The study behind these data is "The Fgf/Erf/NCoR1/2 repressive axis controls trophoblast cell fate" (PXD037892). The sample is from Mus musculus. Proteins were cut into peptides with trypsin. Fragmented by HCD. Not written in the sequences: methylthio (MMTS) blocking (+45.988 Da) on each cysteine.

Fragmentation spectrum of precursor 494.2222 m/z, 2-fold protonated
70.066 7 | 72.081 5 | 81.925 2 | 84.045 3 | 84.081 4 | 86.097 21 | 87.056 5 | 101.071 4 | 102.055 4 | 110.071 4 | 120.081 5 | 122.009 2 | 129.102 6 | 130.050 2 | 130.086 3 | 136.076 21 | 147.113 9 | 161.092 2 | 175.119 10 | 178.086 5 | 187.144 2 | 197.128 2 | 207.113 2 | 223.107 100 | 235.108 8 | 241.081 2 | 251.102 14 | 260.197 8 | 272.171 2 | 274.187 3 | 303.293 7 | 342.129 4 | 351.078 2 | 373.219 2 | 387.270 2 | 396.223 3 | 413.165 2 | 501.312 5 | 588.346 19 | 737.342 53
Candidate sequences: {"SYCSNLVR": "99%"}
PTMs: only the fixed ones
Monoisotopic mass: 986.4314 Da
Error: -1.5 ppm
Explained intensity: 71%
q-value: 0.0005
Identified fragments: y1+ at 175.119, y2+ at 274.187, y3+ at 387.270, y4+ at 501.312, y5+ at 588.346, y6+ at 737.342, b2+ at 251.102, a2+ at 223.107, CSN internal at 351.078, Imm-V at 72.081, Imm-L/I at 86.097, Imm-N at 87.056, Imm-Y at 136.076